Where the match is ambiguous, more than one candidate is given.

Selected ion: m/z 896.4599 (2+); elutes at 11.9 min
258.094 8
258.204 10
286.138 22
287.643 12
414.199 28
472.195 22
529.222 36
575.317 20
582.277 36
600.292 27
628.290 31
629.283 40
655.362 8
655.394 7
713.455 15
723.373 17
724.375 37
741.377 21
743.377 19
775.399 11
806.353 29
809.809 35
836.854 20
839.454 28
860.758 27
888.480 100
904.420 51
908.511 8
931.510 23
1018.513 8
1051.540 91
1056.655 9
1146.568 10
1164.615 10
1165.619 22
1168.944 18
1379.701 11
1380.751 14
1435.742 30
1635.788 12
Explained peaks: 575.317 y6, 775.399 y8 +EA, 888.480 y9 +I, 1051.540 y10 +Y, 1164.615 y11 +I, 1435.742 y14 +GDV, 286.138 b2 +(+57.02)-VE, 414.199 b4 +AG, 529.222 b5 +D, 628.290 b6 +V, 741.377 b7 +I, 1146.568 b10 +YIE, 723.373 b7-H2O
Leading candidate: (+57.02)-VEAGDVIYIEANSGAVK
Assignment confidence: moderate, 70%
Neutral mass: 1790.905 Da

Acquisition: Biological source: Mus musculus. Experimental condition: method: nanoLC-MS/MS, timsTOF Pro. The proteins were cleaved with trypsin.